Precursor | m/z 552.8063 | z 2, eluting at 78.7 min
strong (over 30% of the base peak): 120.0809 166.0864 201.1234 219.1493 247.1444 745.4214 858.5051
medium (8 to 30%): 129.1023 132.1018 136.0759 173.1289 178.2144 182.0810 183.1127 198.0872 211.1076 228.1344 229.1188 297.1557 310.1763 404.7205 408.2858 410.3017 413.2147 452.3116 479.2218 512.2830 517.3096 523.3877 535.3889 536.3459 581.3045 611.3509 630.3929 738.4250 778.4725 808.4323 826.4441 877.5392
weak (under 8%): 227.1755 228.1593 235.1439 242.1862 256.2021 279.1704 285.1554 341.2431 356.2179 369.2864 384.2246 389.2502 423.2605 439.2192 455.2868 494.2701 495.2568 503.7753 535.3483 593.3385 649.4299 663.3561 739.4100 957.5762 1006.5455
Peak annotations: 120.0809 is imm. F | 166.0864 is y1 | 228.1344 is b2 | 512.2830 is b5 | 808.4323 is b8-H2O | 611.3509 is b6 | 826.4441 is b8 | 413.2147 is b4 | 211.1076 is b2-NH3 | 285.1554 is internal QGV | 495.2568 is b5-NH3 | 279.1704 is y2 | 384.2246 is internal QGVV | 739.4100 is b7
Proposed peptide: VQQGVVQSLF
Confidence: 99%
Molecular formula: C50H81N13O15
Calculated monoisotopic mass: 1103.5975 Da
Error: +0.5 ppm
Share of listed intensity explained: 26%
Backbone bonds with an ion: 7 of 9
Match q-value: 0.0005
Measured neutral mass: 1103.598 Da

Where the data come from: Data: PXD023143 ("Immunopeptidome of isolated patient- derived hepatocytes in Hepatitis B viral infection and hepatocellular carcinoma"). Species: Homo sapiens. Experimental condition: extract: HLA-I bound peptides (immunoprecipitation). The peptides were analyzed without enzymatic digestion. The spectra come from Orbitrap Fusion Lumos, and fragmentation was by HCD.